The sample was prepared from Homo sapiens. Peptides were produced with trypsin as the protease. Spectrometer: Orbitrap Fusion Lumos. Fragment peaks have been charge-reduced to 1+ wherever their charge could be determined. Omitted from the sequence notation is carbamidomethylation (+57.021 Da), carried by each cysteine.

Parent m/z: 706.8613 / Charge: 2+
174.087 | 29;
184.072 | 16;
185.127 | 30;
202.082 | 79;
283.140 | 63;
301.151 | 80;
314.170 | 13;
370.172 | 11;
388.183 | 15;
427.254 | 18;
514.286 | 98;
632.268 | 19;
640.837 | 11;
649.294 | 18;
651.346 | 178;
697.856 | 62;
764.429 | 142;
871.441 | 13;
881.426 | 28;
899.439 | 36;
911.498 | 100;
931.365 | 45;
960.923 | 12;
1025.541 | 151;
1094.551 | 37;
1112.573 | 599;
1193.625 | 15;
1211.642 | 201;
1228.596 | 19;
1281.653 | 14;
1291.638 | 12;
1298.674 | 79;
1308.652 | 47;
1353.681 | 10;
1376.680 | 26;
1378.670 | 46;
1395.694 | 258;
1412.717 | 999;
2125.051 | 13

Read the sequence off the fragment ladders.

Precursor m/z = 706.8613, charge = 2+, neutral mass = 1411.708 Da.

In the y series, reading runs from the C-terminus and begins at water plus a proton (19.018):
y1 185.127: +166.109 = R(+10.01)
y2 314.170: +129.043 = E
y3 427.254: +113.084 = L/I
y4 514.286: +87.032 = S
y5 651.346: +137.060 = H
y6 764.429: +113.083 = L/I
y7 911.498: +147.069 = F
y8 1025.541: +114.043 = N
y9 1112.573: +87.032 = S
y10 1211.642: +99.069 = V
y11 1298.674: +87.032 = S
Gap between the last y ion and the whole peptide (MH+): 114.04 = N

From a start of one proton (1.007), the b ions read from the N-terminal end:
b2 202.082: +201.075 = a gap consistent with N + S
b3 301.151: +99.069 = V
b4 388.183: +87.032 = S
b6 649.294: +261.111 = a gap consistent with F + N
b8 899.439: +250.145 = a gap consistent with H + L/I
b ion 1228.596: +329.157 = a gap (residues unknown)
From: last b ion; to: whole peptide (MH+ - H2O); difference: 166.11 = R(+10.01)

The spectrum matches NSVSNFLHSLER[+10.0083], whose calculated mass is 1411.708 Da. The steps do not tell L from I, so the letters chosen there are not shown by the ladders.

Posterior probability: 0.99
Identified fragments: 185.127 -> y1; 314.170 -> y2; 427.254 -> y3; 514.286 -> y4; 651.346 -> y5; 764.429 -> y6; 911.498 -> y7; 1025.541 -> y8; 1112.573 -> y9; 1211.642 -> y10; 1298.674 -> y11; 202.082 -> b2; 301.151 -> b3; 388.183 -> b4; 649.294 -> b6; 899.439 -> b8; 1228.596 -> b11; 1193.625 -> y10-H2O; 1281.653 -> y11-NH3; 640.837 -> y11-H2O++; 184.072 -> b2-H2O; 283.140 -> b3-H2O; 370.172 -> b4-H2O; 632.268 -> b6-NH3; 881.426 -> b8-H2O; 174.087 -> a2; 871.441 -> a8; 697.856 -> p-H2O++; 1412.717 -> p